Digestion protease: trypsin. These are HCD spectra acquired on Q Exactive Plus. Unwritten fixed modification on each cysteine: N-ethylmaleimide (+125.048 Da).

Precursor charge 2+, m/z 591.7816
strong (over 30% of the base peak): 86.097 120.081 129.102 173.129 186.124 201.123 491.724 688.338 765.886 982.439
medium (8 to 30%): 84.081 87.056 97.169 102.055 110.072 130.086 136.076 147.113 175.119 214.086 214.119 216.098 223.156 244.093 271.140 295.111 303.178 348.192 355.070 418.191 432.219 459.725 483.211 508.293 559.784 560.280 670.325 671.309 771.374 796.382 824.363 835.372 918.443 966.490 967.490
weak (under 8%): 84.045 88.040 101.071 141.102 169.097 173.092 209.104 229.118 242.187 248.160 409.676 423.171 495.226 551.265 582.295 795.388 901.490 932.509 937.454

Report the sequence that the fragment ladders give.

The precursor has m/z 591.7816 and charge 2+, which gives a neutral mass of 1181.549 Da.

y series, C-terminal end first, starting from the mass of water plus a proton (19.018):
y1 175.119: +156.101 = R
y2 303.178: +128.059 = Q
y3 432.219: +129.041 = E
y4 560.280: +128.061 = Q
y5 688.338: +128.058 = Q
y6 835.372: +147.034 = M(+15.99)
y7 982.439: +147.067 = F
MH+ exceeds the last y ion by 200.12, corresponding to possibly L/I + S, or T + V (order not shown)

b ions in order from the N-terminus, measured from a proton (1.007):
b2 201.123: +200.116 = possibly L/I + S, or T + V (order not shown)
b3 348.192: +147.069 = F
b4 495.226: +147.034 = M(+15.99)

Result: [200.116 Da]FM(ox)QQEQR, incomplete where a mass is shown.

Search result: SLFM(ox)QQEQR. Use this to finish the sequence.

SL weighs 200.116, for the gap of 200.116.
Its calculated mass is 1181.550 Da, and the precursor gives 1181.549.

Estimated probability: 99%
Ions assigned:
  84.045 imm E-H2O
  86.097 imm L/I
  101.071 imm Q
  102.055 imm E
  120.081 imm F
  173.129 a2
  175.119 y1
  201.123 b2
  295.111 internal FM(ox)
  303.178 y2
  348.192 b3
  409.676 y6-NH3++
  418.191 y6++
  423.171 internal FM(ox)Q
  432.219 y3
  459.725 y7-CH4SO++
  483.211 y7-NH3++
  491.724 y7++
  495.226 b4
  559.784 parent-CH4SO++
  560.280 y4
  670.325 y5-H2O
  671.309 y5-NH3
  688.338 y5
  771.374 y6-CH4SO
  835.372 y6
  918.443 y7-CH4SO
  982.439 y7